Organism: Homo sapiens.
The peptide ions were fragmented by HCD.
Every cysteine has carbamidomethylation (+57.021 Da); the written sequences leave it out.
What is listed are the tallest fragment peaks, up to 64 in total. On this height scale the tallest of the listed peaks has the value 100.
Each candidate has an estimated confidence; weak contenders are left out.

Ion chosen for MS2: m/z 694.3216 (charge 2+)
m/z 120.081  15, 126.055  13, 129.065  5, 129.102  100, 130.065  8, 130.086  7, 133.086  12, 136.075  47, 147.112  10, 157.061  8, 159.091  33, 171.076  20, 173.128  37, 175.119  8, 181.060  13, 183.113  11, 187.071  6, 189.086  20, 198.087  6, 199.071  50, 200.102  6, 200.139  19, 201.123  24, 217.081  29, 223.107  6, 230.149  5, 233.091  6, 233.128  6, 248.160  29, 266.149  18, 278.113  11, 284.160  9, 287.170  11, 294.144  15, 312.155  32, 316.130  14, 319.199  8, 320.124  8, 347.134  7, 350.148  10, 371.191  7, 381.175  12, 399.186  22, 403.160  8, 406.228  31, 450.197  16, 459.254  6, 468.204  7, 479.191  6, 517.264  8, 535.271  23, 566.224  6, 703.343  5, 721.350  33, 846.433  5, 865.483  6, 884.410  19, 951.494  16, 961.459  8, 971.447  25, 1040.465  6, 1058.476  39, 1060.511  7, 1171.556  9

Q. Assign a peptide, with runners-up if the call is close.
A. ESLSSYWESAKT - 99%

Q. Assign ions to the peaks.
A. 248.160 y2+, 319.199 y3+, 406.228 y4+, 535.271 y5+, 721.350 y6+, 884.410 y7+, 971.447 y8+, 1058.476 y9+, 1171.556 y10+, 217.081 b2+, 230.149 y2-H2O+, 517.264 y5-H2O+, 703.343 y6-H2O+, 1040.465 y9-H2O+, 199.071 b2-H2O+, 312.155 b3-H2O+, 399.186 b4-H2O+, 189.086 a2+, 173.128 internal SL-CO, 183.113 internal SL-H2O, 200.139 internal AK, 201.123 internal SL, 287.170 internal SAK, 316.130 internal WE, 350.148 internal YW, 403.160 internal WES, 479.191 internal YWE, 566.224 internal SYWE, 136.075 Y immonium, 159.091 W immonium